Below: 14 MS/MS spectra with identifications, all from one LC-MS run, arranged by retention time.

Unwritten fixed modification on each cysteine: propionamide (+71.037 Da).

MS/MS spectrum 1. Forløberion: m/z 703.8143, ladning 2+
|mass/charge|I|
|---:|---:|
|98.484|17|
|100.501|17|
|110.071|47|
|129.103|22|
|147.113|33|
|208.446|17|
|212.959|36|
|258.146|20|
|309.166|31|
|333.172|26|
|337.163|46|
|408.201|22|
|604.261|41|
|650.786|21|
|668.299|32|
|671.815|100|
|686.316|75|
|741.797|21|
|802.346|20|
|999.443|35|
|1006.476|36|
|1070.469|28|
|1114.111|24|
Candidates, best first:
1. AGAHADSEM(ox)SSSLK (confidence 0.90)
Assigned peaks: imm. H at 110.071 | y1-H2O at 129.103 | y1 at 147.113 | a4 at 309.166 | b4 at 337.163 | b5 at 408.201 | y11++ at 604.261 | y13++ at 668.299 | parent-CH4SO++ at 671.815 | y9 at 999.443 | y10-CH4SO at 1006.476 | y10 at 1070.469

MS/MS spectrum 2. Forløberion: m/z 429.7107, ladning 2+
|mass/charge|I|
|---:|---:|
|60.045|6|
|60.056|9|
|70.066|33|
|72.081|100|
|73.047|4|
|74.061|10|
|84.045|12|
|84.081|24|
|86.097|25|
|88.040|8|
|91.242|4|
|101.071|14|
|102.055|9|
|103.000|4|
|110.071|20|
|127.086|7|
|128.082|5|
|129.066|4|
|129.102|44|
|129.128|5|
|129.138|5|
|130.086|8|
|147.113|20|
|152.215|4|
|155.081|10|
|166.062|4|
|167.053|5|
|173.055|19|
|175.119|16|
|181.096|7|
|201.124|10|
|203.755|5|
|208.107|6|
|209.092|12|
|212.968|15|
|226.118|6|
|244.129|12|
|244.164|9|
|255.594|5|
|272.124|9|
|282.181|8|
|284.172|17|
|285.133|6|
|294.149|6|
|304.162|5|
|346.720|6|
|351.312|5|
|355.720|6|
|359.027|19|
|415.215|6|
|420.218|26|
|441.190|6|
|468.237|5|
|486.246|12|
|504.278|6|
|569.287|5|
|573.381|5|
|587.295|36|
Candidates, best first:
1. DGVTAMHK (confidence 0.99)
Assigned peaks: imm. V at 72.081 | imm. T at 74.061 | imm. K-NH3 at 84.081 | a1 at 88.040 | imm. H at 110.071 | y1-H2O at 129.102 | y1-NH3 at 130.086 | y1 at 147.113 | b2 at 173.055 | a3 at 244.129 | b3 at 272.124 | y2 at 284.172 | y5++ at 294.149 | y3 at 415.215 | internal-TAMH at 441.190 | y4-H2O at 468.237 | y4 at 486.246 | y5-H2O at 569.287 | y5 at 587.295

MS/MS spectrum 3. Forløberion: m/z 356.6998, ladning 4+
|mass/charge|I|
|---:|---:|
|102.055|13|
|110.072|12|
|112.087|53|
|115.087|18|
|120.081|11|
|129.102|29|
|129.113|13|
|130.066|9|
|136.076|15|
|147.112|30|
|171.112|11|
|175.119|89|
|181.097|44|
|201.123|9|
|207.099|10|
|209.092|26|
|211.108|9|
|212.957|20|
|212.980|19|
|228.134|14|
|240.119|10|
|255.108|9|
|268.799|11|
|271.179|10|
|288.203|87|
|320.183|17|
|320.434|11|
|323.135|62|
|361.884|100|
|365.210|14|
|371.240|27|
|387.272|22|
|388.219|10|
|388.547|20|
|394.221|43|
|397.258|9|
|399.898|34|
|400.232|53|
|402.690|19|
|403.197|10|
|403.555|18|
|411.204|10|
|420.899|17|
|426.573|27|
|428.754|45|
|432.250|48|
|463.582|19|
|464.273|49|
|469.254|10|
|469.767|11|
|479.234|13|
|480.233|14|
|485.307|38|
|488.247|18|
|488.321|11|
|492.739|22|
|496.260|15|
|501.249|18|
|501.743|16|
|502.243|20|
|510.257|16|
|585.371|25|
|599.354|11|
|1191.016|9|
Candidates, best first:
1. EPNRADRPTVIR (confidence 0.99)
Assigned peaks: a1 at 102.055 | imm. R-NH3 at 112.087 | imm. R at 129.113 | y1 at 175.119 | internal-TV at 201.123 | b2-H2O at 209.092 | b4-H2O++ at 240.119 | y2-NH3 at 271.179 | y2 at 288.203 | b3-H2O at 323.135 | y9+++ at 361.884 | y6++ at 371.240 | y3 at 387.272 | y10+++ at 399.898 | b7-H2O++ at 411.204 | y7++ at 428.754 | y11+++ at 432.250 | y8++ at 464.273 | b4-H2O at 479.234 | y4 at 488.321 | b9-H2O++ at 510.257 | y5 at 585.371

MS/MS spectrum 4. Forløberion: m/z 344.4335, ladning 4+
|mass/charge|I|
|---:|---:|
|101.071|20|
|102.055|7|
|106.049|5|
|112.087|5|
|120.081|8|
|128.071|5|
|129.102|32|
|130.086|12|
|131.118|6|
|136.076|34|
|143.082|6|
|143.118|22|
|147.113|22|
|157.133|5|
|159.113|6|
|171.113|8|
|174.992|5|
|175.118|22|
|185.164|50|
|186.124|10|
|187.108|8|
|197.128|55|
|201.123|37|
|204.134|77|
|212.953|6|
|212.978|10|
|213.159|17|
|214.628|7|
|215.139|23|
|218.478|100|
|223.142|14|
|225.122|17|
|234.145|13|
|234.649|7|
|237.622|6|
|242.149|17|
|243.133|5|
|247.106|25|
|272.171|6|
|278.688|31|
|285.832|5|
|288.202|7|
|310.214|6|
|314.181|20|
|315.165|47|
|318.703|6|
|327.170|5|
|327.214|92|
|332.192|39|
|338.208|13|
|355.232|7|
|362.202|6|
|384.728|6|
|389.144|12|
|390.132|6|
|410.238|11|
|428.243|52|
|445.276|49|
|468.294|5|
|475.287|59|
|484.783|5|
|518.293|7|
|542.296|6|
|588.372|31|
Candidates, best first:
1. QYDISDPKRPR (confidence 0.99)
Assigned peaks: a1 at 101.071 | imm. R-NH3 at 112.087 | imm. Y at 136.076 | y1 at 175.118 | y5+++ at 218.478 | y2 at 272.171 | y4++ at 278.688 | y7+++ at 285.832 | y5-NH3++ at 318.703 | y5++ at 327.214 | y6++ at 384.728 | b3-H2O at 389.144 | b3-NH3 at 390.132 | y7++ at 428.243 | y8++ at 484.783 | y9++ at 542.296

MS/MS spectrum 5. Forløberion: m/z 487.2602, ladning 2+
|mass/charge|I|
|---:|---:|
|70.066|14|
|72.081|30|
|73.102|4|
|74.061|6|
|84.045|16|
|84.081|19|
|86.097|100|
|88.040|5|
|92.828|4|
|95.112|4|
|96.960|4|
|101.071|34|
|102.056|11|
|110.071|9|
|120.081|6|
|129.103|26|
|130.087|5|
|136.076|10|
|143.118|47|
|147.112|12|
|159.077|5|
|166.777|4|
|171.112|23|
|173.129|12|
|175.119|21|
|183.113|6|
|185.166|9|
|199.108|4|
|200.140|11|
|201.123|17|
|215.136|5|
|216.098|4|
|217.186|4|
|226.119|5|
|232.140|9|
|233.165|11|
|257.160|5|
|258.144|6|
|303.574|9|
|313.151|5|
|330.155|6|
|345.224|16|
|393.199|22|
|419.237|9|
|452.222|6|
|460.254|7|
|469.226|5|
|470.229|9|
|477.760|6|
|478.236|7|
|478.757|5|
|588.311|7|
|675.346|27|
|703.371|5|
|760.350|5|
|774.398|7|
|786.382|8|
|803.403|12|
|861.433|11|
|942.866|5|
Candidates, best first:
1. GLQSQDLGR (confidence 0.90)
Assigned peaks: imm. Q-NH3 at 84.045 | imm. L/I at 86.097 | imm. D at 88.040 | imm. Q at 101.071 | a2 at 143.118 | b2 at 171.112 | y1 at 175.119 | internal-QS at 216.098 | y2 at 232.140 | y3 at 345.224 | y7-H2O++ at 393.199 | y4 at 460.254 | y5 at 588.311 | y6 at 675.346 | y7-NH3 at 786.382 | y7 at 803.403

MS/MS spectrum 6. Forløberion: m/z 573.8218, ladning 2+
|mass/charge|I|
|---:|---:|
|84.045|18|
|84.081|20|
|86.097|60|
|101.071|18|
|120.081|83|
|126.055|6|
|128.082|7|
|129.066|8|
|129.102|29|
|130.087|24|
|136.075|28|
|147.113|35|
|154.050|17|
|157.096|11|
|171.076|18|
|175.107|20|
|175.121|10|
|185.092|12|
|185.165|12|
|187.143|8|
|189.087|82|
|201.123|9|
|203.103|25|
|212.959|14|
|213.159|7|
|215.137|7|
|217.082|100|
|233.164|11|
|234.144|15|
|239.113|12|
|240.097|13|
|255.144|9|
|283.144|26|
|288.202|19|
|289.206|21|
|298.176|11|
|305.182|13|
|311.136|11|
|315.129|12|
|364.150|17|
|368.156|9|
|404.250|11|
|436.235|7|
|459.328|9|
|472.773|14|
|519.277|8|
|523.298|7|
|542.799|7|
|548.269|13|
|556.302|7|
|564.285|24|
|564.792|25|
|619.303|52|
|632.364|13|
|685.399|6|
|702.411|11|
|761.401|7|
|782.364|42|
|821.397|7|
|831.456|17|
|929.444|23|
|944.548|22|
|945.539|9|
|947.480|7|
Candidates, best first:
1. TTLEQDLAKK (confidence 0.99)
Assigned peaks: imm. E-H2O at 84.045 | imm. K-NH3 at 84.081 | imm. L/I at 86.097 | imm. Q at 101.071 | y1-H2O at 129.102 | y1-NH3 at 130.087 | y1 at 147.113 | a2 at 175.107 | b2-H2O at 185.092 | b2 at 203.103 | b3-H2O at 298.176 | y4 at 459.328 | y8++ at 472.773 | y9++ at 523.298 | y6 at 702.411 | y7 at 831.456 | y8 at 944.548
Likely co-fragmented peptide: SEFYANEASK, charge 2, m/z 573.26; its peaks: b2 at 217.082 | y2 at 234.144 | y3 at 305.182 | b3 at 364.150 | y5 at 548.269 | y6 at 619.303 | y7 at 782.364

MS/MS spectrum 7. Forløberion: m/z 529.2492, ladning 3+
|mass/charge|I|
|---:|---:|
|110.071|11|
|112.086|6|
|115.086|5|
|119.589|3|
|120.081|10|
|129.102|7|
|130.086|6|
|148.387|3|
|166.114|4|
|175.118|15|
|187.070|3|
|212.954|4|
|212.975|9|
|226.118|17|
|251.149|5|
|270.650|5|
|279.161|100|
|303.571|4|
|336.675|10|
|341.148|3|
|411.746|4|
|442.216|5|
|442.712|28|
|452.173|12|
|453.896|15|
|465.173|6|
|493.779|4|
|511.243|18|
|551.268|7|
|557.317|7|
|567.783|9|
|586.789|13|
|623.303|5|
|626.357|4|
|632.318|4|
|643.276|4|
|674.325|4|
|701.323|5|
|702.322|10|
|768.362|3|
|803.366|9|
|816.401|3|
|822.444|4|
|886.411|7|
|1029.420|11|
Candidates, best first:
1. (pyro)-QDPQLHPDDPERR (confidence 0.99)
Assigned peaks: imm. H at 110.071 | imm. R-NH3 at 112.086 | y2++ at 166.114 | y1 at 175.118 | internal-PQ at 226.118 | internal-LH at 251.149 | y4-NH3++ at 270.650 | y4++ at 279.161 | y5++ at 336.675 | y7++ at 442.712 | b4 at 452.173 | y11+++ at 453.896 | internal-HPDD at 465.173 | y8++ at 511.243 | y4 at 557.317 | y9++ at 567.783 | y10-NH3++ at 623.303 | a6 at 674.325 | b6 at 702.322 | b9 at 1029.420

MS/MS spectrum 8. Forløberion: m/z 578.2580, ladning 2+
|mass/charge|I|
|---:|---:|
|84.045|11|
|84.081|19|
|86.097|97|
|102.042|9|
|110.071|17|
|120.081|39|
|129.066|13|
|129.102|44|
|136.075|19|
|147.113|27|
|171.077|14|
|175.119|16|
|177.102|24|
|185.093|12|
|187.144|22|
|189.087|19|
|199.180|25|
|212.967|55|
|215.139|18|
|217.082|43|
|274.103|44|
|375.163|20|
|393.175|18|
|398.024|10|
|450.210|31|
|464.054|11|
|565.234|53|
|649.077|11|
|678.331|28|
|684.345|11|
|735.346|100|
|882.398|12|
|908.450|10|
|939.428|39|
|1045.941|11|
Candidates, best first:
1. TDGFGIDTCR (confidence 0.99)
Assigned peaks: imm. L/I at 86.097 | imm. F at 120.081 | y1 at 175.119 | a2 at 189.087 | b2 at 217.082 | b3 at 274.103 | y3 at 450.210 | y4 at 565.234 | y5 at 678.331 | y6 at 735.346 | y7 at 882.398 | y8 at 939.428

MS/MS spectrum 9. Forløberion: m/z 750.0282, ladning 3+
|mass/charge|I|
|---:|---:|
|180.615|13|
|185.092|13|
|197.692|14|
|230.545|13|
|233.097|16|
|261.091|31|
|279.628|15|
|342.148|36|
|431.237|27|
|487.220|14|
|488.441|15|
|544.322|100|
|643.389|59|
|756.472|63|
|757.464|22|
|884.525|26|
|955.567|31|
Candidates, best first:
1. EMVATQQEM(ox)NDAQLVLQQR (confidence 0.90)
Assigned peaks: a2 at 233.097 | b2 at 261.091 | b3-H2O at 342.148 | y3 at 431.237 | y4 at 544.322 | y5 at 643.389 | y6 at 756.472 | y7 at 884.525 | y8 at 955.567

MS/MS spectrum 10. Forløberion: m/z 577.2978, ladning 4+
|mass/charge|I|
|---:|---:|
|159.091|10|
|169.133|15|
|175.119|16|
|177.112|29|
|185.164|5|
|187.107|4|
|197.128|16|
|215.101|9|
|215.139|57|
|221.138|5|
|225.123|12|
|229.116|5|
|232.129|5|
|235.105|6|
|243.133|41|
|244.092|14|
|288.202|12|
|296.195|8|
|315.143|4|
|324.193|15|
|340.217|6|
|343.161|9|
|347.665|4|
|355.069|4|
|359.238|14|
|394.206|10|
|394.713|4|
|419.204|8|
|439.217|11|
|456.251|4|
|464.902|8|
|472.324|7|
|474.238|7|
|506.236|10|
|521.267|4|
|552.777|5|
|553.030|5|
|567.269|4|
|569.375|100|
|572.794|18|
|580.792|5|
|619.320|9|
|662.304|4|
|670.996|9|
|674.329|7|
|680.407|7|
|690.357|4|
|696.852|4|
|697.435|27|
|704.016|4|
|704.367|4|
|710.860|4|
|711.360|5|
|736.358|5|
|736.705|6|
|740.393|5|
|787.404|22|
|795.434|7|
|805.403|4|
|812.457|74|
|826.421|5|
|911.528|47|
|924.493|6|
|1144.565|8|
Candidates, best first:
1. VPVDWSHVNKPPYPALGGNMK (confidence 0.90)
Assigned peaks: imm. W at 159.091 | a2 at 169.133 | b2 at 197.128 | b3 at 296.195 | y8++ at 394.206 | y5 at 506.236 | y11++ at 572.794 | y6 at 619.320 | y18+++ at 670.996 | y7 at 690.357 | y19+++ at 704.016 | y8 at 787.404 | y11 at 1144.565
Likely co-fragmented peptide: ELVDQPLALR, charge 2, m/z 577.33; its peaks: y1 at 175.119 | b2 at 243.133 | y2 at 288.202 | y3 at 359.238 | y4 at 472.324 | y5 at 569.375 | y6 at 697.435 | y7 at 812.457 | y8 at 911.528

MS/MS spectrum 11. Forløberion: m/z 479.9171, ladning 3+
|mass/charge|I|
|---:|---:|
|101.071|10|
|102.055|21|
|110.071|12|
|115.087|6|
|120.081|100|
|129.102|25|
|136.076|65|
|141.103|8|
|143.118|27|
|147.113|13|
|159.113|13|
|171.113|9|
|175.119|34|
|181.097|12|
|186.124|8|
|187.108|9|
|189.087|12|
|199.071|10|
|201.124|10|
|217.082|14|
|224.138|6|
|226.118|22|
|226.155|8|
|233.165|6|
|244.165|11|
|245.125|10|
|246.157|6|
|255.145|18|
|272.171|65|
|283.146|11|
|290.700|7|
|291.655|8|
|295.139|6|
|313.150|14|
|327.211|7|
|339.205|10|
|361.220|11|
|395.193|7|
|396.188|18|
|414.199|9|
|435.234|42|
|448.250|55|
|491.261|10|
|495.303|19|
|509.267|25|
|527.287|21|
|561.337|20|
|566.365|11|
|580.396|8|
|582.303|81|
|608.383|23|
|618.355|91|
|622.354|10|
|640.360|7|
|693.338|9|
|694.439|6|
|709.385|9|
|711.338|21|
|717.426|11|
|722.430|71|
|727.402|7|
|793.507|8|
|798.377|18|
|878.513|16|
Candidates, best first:
1. IPQSTLSEFYPR (confidence 0.99)
Assigned peaks: imm. Q at 101.071 | imm. E at 102.055 | imm. F at 120.081 | imm. Y at 136.076 | y1 at 175.119 | internal-ST at 189.087 | internal-SE-H2O at 199.071 | internal-LS at 201.124 | internal-SE at 217.082 | internal-PQ at 226.118 | y2-NH3 at 255.145 | y2 at 272.171 | y4-NH3++ at 283.146 | y4++ at 291.655 | internal-PQS-H2O at 295.139 | internal-PQS at 313.150 | b3 at 339.205 | internal-PQST at 414.199 | y3 at 435.234 | b5-H2O at 509.267 | b5 at 527.287 | y4 at 582.303 | b6-H2O at 622.354 | b6 at 640.360 | y5-H2O at 693.338 | b7-H2O at 709.385 | y5 at 711.338 | b7 at 727.402 | y6 at 798.377

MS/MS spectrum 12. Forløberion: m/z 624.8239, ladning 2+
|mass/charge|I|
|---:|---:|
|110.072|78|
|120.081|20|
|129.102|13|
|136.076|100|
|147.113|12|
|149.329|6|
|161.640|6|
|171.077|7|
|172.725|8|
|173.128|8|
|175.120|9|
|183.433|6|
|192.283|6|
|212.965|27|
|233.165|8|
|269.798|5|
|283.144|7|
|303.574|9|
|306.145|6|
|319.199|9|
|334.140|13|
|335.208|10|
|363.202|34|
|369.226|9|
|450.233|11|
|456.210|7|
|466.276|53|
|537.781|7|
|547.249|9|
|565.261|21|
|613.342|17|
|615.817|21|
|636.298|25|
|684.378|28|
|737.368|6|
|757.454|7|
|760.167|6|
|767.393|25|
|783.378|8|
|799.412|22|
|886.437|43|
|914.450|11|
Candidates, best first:
1. M(ox)RIPVDASTSR (confidence 0.85)
Assigned peaks: y1 at 175.120 | y3 at 363.202 | y4 at 450.233 | b5 at 613.342 | parent-H2O++ at 615.817 | y6 at 636.298 | b7 at 799.412 | b8 at 886.437

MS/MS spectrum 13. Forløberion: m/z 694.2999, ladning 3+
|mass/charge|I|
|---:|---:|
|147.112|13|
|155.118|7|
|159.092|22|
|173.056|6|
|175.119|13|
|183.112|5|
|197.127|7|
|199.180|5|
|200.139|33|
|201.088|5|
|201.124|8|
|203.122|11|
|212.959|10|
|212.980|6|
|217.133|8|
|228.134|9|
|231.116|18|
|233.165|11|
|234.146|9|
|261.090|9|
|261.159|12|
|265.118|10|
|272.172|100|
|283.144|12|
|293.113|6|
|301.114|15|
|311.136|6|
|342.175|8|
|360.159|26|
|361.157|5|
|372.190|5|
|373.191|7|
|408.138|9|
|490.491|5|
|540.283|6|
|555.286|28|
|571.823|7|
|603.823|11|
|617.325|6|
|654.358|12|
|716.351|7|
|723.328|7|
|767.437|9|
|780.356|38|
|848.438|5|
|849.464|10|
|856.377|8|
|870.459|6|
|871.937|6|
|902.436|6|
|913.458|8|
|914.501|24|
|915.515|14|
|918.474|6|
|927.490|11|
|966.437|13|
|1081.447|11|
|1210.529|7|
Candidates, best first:
1. GDQFLFYEDWGENM(ox)VSK (confidence 0.99)
Assigned peaks: y1 at 147.112 | imm. W at 159.092 | b2 at 173.056 | y2 at 234.146 | b3 at 301.114 | y6 at 723.328 | y7 at 780.356 | y8-CH4SO at 902.436 | y8 at 966.437 | y9 at 1081.447

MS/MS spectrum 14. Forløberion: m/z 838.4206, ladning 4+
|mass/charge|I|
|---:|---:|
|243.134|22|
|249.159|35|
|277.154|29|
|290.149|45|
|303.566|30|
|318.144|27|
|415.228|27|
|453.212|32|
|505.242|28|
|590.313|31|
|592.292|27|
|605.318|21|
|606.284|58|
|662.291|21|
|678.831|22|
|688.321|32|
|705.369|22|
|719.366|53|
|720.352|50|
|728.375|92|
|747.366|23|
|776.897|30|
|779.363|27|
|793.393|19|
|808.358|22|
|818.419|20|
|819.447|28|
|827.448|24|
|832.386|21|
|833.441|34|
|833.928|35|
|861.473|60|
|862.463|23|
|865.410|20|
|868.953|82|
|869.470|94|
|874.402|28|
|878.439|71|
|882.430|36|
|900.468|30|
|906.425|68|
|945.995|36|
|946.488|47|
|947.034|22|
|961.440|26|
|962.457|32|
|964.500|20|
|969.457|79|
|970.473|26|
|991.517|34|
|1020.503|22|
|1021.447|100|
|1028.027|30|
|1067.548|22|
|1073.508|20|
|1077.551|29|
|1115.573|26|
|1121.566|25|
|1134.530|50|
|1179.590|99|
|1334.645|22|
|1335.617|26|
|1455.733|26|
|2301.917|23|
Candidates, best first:
1. VLIYNRPHTDM(ox)VPLAPGYYLDWDEELSK (confidence 0.90)
Assigned peaks: internal-PGY at 318.144 | y5 at 605.318 | b11++ at 678.831 | b12-H2O++ at 719.366 | y6 at 720.352 | b12++ at 728.375 | b13++ at 776.897 | y21+++ at 832.386 | b14++ at 833.441 | parent-H2O++++ at 833.928 | b15++ at 868.953 | y7 at 906.425 | b17++ at 945.995 | y8 at 1021.447 | y9 at 1134.530 | b12 at 1455.733

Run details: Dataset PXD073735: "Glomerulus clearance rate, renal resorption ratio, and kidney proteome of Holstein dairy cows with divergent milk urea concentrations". Sampled organism(s): Bos taurus. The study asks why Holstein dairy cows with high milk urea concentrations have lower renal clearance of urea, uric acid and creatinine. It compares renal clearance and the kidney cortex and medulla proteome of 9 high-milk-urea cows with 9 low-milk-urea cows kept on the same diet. Experimental condition: strain: German Holstein; material: kidney cortex and medulla; medium: total mixed ration, 15% crude protein. Cleaved with trypsin. Measured on Q Exactive HF.